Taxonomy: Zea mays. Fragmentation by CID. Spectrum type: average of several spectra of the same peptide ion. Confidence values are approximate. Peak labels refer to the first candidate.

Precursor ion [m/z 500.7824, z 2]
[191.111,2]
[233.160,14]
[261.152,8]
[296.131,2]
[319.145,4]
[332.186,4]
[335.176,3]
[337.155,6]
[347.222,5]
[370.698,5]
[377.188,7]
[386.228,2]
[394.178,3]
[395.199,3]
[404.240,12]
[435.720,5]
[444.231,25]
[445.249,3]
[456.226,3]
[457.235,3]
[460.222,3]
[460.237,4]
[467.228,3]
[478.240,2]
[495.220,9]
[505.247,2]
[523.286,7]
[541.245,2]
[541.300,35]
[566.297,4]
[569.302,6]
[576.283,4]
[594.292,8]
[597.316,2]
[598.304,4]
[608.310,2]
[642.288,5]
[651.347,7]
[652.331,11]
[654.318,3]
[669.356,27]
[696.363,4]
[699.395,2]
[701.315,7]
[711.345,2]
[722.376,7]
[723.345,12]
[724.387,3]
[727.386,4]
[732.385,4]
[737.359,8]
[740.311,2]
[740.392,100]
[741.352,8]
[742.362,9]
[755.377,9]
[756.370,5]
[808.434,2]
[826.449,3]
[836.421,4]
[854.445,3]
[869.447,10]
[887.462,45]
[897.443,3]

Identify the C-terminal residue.
Lysine (K)

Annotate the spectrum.
y7 740.392
y8 887.462
y5 541.300
y6 669.356
y8++ 444.231
a2 233.160
y7-NH3 723.345
y4 404.240
y6-NH3 652.331
y8-H2O 869.447
b7 755.377
b7-H2O 737.359
b2 261.152
y6-H2O 651.347
y5-H2O 523.286
y7-H2O 722.376
AQH internal 337.155
a5 569.302
y7++ 370.698
y3 347.222
b7 isotope 756.370
y8-NH3++ 435.720
b8-H2O 836.421
b3 332.186
b4 460.237
b6-NH3++ 319.145
AQHG internal 394.178
b8 854.445
y6++ 335.176
b6 654.318
HGTV internal 395.199
a8 826.449
y4-H2O 386.228
HGT internal 296.131
b5 597.316

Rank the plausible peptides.
LFAQHGTVK
Est. probability: 0.99

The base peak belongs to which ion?
The peak at m/z 740.392 belongs to y7, i.e. the last 7 residues (AQHGTVK), charge 1+.

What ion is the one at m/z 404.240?
m/z 404.240 represents y4, namely the last 4 residues (GTVK), charge 1+.

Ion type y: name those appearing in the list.
y3, y4, y5, y6, y7 and y8.